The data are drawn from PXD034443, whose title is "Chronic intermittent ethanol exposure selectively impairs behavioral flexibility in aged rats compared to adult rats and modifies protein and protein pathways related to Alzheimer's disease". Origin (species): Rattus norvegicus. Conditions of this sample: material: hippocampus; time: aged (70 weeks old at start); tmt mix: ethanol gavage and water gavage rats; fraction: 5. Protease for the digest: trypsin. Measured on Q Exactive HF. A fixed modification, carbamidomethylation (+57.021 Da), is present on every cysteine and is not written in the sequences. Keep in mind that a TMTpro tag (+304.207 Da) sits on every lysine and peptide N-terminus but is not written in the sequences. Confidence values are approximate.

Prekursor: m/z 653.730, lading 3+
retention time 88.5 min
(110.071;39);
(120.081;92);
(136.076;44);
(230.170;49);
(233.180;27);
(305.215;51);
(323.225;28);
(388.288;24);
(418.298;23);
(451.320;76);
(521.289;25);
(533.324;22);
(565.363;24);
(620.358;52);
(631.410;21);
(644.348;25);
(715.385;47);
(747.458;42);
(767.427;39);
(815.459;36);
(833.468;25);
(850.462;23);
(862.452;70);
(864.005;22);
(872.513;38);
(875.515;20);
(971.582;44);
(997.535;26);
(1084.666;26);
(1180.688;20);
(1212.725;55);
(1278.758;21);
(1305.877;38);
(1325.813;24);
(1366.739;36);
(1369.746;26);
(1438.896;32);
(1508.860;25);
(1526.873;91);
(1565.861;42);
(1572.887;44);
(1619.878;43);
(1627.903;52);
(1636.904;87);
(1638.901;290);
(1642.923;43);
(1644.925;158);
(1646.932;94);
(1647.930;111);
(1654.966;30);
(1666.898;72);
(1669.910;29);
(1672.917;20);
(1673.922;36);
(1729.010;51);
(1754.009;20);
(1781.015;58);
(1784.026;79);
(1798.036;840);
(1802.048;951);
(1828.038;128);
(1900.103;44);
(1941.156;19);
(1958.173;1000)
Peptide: unidentified